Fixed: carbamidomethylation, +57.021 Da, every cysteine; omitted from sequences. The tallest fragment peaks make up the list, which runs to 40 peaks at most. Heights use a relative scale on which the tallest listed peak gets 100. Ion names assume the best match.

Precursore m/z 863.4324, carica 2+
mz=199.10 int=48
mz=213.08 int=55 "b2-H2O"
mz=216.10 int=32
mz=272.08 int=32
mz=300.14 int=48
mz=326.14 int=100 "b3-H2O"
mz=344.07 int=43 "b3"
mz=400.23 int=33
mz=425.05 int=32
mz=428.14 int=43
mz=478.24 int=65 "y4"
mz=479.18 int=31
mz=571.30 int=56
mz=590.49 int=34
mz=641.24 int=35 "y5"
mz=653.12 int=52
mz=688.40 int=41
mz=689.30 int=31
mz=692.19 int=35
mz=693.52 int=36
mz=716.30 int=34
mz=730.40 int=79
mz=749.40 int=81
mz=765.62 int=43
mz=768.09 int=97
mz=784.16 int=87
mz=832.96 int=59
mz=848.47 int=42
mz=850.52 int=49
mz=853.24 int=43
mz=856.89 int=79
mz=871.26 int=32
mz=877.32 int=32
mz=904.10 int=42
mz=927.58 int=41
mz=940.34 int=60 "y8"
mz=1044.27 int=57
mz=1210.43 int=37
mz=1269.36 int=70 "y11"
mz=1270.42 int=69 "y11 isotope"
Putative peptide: ETIISNQDLAYTTEK 0.90
Modifications: none | Theoretical neutral mass: 1724.8469 Da | Explained intensity: 25% | Source protein: Uncharacterized protein (Tery_0643, Q118J0) | Position in protein: 409-423 | Neutral mass: 1724.850 Da | Stretches of unproven order: E1-I3, S5-Q7, D8-A10, T12-K15

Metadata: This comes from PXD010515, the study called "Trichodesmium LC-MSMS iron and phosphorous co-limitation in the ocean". Sample organism: Trichodesmium erythraeum IMS101. Experimental condition: strain: IMS101. Digestion: trypsin. Source instrument: Orbitrap Fusion. MS2 resolution: low (0.5 m/z tolerance).